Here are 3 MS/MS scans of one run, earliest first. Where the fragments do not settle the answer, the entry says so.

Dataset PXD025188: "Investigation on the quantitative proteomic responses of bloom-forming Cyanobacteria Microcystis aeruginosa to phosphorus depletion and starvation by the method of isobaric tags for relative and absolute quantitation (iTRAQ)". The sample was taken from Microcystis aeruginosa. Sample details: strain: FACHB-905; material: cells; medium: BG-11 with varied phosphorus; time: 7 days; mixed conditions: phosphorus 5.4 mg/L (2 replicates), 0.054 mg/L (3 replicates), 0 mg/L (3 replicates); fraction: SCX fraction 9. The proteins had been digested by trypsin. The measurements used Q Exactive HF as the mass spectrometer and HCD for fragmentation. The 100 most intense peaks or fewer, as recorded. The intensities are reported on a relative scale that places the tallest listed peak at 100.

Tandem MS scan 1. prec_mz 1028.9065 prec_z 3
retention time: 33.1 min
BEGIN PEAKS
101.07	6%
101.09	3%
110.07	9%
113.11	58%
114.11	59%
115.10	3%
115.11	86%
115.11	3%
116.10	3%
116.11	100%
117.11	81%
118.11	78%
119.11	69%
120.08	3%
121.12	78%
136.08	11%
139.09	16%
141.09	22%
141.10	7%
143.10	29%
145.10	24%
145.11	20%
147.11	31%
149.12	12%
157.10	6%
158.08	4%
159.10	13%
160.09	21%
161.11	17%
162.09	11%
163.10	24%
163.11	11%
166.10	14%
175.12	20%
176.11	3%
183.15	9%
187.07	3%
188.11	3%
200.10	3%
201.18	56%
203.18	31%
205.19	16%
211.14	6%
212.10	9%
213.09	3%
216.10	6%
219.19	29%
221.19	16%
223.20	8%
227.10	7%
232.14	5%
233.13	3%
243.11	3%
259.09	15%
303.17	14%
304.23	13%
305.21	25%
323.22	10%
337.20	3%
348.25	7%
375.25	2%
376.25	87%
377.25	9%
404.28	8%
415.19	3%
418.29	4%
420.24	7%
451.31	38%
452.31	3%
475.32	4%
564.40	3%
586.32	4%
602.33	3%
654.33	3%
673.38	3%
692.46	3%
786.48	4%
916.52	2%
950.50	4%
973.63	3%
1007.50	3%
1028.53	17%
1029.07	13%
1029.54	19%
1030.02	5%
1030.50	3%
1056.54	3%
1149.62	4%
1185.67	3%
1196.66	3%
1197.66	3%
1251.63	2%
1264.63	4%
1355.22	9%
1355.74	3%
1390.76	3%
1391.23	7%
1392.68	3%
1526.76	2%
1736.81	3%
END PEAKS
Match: unknown

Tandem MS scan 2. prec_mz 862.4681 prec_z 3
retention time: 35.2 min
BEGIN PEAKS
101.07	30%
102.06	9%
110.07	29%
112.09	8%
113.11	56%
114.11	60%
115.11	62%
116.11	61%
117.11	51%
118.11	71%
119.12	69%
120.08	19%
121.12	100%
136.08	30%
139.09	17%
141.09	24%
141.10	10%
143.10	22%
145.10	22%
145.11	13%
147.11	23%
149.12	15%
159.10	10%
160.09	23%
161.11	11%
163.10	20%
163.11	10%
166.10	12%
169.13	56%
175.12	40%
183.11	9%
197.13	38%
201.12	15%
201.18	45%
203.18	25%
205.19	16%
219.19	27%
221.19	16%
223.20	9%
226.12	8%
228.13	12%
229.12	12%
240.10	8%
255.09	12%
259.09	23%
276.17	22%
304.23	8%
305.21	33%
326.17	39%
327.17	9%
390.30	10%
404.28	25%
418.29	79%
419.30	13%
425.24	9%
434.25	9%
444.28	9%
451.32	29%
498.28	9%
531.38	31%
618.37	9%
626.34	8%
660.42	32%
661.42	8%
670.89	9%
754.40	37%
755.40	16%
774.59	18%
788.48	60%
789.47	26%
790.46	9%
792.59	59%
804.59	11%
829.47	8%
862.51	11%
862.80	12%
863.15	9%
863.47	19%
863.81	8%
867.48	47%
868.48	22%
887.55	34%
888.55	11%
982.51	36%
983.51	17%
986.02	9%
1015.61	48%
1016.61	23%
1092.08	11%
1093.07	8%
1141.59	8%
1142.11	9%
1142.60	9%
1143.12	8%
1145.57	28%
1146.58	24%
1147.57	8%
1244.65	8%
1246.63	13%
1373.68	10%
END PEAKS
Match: (itraq8)-ILEQVQPVEVYN(deam)LGAQSHVR at M+1
Confidence: 85%
Next best: n/a
Mods: an iTRAQ 8-plex tag on the N-terminus and deamidation on N12 | Calculated mass: 2583.3964 Da | Bond coverage: 15 of 19 | Protein match: GDP-mannose 4,6-dehydratase (gmd, B0JKM4) | Residues the ladder does not order: P7-V8, G14-A15, S17-V19
Matched peaks:
101.07	imm. Q
102.06	imm. E
110.07	imm. H
112.09	imm. R-NH3
113.11	reporter ion
114.11	reporter ion
115.11	reporter ion
116.11	reporter ion
117.11	reporter ion
118.11	reporter ion
119.12	reporter ion
121.12	reporter ion
136.08	imm. Y
175.12	y1
326.17	int. PVE
327.17	int. PVE M+1
390.30	a1
418.29	b1
419.30	b1 M+1
425.24	y8-H2O++
434.25	y8++
498.28	y4
531.38	b2
626.34	y5
660.42	b3
754.40	y7
755.40	y7 M+1
788.48	b4
867.48	y8
868.48	y8 M+1
887.55	b5
888.55	b5 M+1
982.51	y9
983.51	y9 M+1
1015.61	b6
1016.61	b6 M+1
1145.57	y10
1146.58	y10 M+1
1147.57	y10 M+2
1244.65	y11
1373.68	y12

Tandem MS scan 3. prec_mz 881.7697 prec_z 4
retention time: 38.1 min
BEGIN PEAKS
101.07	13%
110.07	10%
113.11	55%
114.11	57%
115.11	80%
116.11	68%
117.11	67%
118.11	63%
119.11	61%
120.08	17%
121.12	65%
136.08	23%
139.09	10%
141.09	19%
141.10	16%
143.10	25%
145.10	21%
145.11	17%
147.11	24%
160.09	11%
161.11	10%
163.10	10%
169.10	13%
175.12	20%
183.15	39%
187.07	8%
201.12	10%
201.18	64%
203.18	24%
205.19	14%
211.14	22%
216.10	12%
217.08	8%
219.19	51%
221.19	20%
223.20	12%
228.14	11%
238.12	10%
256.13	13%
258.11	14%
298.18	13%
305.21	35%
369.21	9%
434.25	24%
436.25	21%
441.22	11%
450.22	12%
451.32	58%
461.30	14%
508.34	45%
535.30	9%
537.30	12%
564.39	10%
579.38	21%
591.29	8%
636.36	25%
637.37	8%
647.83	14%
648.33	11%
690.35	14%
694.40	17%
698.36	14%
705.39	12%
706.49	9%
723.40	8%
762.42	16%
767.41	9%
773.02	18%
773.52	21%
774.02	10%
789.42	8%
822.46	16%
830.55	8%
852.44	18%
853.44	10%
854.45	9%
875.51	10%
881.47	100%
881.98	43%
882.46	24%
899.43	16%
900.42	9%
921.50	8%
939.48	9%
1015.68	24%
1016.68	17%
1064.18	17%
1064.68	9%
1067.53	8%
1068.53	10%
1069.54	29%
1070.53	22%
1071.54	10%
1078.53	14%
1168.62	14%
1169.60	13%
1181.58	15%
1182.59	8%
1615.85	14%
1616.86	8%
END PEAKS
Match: (itraq8)-MTVSESQNLTPASLVNPK(itraq8)PLVAAIK(itraq8) at M+3
Confidence: 98%
Next best: n/a
Mods: an iTRAQ 8-plex tag on the N-terminus, an iTRAQ 8-plex tag on K18 and an iTRAQ 8-plex tag on K25 | Calculated mass: 3520.0467 Da | Bond coverage: 13 of 24 | Protein match: DNA-directed RNA polymerase subunit beta (rpoB, B0JGK6) | Residues the ladder does not order: L9-N16, P17-K18, P19-V21
Matched peaks:
101.07	imm. Q
113.11	reporter ion
114.11	reporter ion
115.11	reporter ion
116.11	reporter ion
117.11	reporter ion
118.11	reporter ion
119.11	reporter ion
121.12	reporter ion
238.12	int. PAS-H2O
256.13	int. PAS
305.21	intact tag
369.21	int. PASL
436.25	b1
451.32	y1
508.34	y7++
537.30	b2
564.39	y2
636.36	b3
637.37	b3 M+1
705.39	b4-H2O
706.49	y4
723.40	b4
773.02	y9++
773.52	y9++ M+1
774.02	y9++ M+2
852.44	b5
853.44	b5 M+1
854.45	b5 M+2
939.48	b6
1015.68	y7
1016.68	y7 M+1
1067.53	b7
1068.53	b7 M+1
1069.54	b7 M+2
1070.53	b7 M+3
1181.58	b8
1182.59	b8 M+1